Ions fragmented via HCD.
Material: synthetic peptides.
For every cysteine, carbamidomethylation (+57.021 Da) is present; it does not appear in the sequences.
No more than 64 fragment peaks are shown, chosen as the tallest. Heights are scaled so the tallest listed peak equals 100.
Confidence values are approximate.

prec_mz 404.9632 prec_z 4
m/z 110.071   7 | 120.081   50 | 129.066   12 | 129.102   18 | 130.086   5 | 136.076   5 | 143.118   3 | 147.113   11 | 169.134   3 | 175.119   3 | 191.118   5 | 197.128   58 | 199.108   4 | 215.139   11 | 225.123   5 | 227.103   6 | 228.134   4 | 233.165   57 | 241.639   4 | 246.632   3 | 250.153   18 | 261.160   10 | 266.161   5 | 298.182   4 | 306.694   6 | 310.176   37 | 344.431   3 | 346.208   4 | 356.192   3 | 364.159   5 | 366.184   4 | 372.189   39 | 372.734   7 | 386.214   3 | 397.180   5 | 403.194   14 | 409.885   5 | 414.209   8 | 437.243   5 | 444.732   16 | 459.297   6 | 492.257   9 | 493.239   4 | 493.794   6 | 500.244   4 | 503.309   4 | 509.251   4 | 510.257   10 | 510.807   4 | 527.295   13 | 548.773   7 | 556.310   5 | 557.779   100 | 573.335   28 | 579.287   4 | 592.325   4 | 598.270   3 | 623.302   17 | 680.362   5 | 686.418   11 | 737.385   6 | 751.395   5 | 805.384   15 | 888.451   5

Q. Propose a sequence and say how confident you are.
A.
- EIFIPEHKPTDYK [firm, 99%]

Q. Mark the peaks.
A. 110.071 (immonium H) | 120.081 (immonium F) | 129.102 (y1-H2O) | 130.086 (y1-NH3) | 136.076 (immonium Y) | 147.113 (y1) | 199.108 (int. PT) | 215.139 (a2) | 225.123 (b2-H2O) | 227.103 (int. PE) | 233.165 (int. IF-CO) | 261.160 (int. IF) | 266.161 (int. HK) | 310.176 (y2) | 344.431 (y11++++) | 364.159 (int. PEH) | 372.189 (y9+++) | 409.885 (y10+++) | 444.732 (y7++) | 492.257 (int. PEHK) | 500.244 (y8-H2O++) | 509.251 (y8++) | 548.773 (y9-H2O++) | 557.779 (y9++) | 623.302 (y5) | 751.395 (y6) | 888.451 (y7)